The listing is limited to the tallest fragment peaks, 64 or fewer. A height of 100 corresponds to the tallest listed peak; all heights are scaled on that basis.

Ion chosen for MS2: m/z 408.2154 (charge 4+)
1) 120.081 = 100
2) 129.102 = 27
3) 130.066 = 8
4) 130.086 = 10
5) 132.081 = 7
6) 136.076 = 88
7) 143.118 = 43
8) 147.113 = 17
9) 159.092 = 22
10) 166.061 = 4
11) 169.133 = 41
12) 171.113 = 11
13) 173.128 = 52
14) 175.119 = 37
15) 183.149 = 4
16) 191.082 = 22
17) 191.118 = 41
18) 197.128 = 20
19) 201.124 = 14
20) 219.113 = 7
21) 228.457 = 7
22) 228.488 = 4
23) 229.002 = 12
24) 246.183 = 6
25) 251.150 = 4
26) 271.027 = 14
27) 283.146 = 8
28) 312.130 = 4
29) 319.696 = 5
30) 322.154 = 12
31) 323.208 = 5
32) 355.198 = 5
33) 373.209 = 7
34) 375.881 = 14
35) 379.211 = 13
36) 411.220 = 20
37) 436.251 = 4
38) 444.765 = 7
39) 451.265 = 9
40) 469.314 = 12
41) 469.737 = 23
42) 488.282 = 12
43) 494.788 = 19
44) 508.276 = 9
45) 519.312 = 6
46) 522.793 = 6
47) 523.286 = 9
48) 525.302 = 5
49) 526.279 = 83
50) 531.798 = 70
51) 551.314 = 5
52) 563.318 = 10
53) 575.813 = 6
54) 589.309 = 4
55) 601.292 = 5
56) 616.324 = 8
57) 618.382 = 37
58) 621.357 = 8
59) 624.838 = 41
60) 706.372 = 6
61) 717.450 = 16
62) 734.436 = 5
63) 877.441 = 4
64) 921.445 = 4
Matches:
  AFYWSSHLIGHRR (0.99)
Modified residues: none
Bonds covered: 8 of 12
Protein match: Zinc finger protein 852 (ZNF852, Q6ZMS4)
Marked peaks: y1 at 175.119 | y4 at 525.302 | y5 2+ at 319.696 | y7 2+ at 444.765 | y8 2+ at 488.282 | y9 2+ at 531.798 | y10 2+ at 624.838 | y11 2+ at 706.372 | b2 at 219.113 | y4-NH3 at 508.276 | y5-NH3 at 621.357 | y6-NH3 at 734.436 | y7-NH3 2+ at 436.251 | y9-H2O 2+ at 522.793 | y9-NH3 2+ at 523.286 | y10-NH3 2+ at 616.324 | a2 at 191.118 | internal-IG-CO at 143.118 | internal-IG at 171.113 | internal-HL at 251.150 | internal-SSH at 312.130 | internal-SHLI at 451.265 | imm F at 120.081 | imm Y at 136.076 | imm W at 159.092

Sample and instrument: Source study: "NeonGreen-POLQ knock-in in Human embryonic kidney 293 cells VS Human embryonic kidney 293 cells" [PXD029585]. The analysed material came from Homo sapiens. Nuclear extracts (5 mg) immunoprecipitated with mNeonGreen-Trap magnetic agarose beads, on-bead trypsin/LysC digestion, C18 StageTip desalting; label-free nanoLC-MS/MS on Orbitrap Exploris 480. Sample conditions: strain: HEK-293T; material: nuclear extract; extract: mNeonGreen-Trap immunoprecipitation. Proteolysis: trypsin. Instrument used: Orbitrap Exploris 480. Fragmentation used: HCD.